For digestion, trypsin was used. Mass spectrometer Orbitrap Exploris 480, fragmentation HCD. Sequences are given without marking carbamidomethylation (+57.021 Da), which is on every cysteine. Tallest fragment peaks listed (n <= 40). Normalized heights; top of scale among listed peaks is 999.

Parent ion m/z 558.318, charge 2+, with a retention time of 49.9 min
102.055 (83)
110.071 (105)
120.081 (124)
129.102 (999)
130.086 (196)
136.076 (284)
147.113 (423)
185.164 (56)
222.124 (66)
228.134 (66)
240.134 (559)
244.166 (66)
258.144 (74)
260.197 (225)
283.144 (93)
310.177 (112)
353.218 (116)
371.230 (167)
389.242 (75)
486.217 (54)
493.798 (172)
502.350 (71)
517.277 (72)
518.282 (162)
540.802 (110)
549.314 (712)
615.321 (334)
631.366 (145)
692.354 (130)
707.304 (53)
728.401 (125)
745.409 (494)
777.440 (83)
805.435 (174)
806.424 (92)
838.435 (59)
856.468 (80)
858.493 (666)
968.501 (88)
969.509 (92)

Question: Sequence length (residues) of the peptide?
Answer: It contains 9 residues.

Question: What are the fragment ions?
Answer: y1 = 147.113, y2 = 260.197, y3 = 389.242, y4 = 518.282, y5 = 631.366, y6 = 745.409, y7 = 858.493, y8(2+) = 493.798, b2 = 258.144, b3 = 371.230, y1-18 = 129.102, y1-17 = 130.086, b2-18 = 240.134, b3-18 = 353.218, b7-18 = 838.435, a1 = 102.055, precursor-18(2+) = 549.314, internal-IN = 228.134, internal-NLEE = 486.217

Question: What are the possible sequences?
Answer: {"EKINLEELK": 0.95}

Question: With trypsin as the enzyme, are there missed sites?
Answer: 1 altogether: after K2.

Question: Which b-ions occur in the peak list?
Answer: b2 and b3.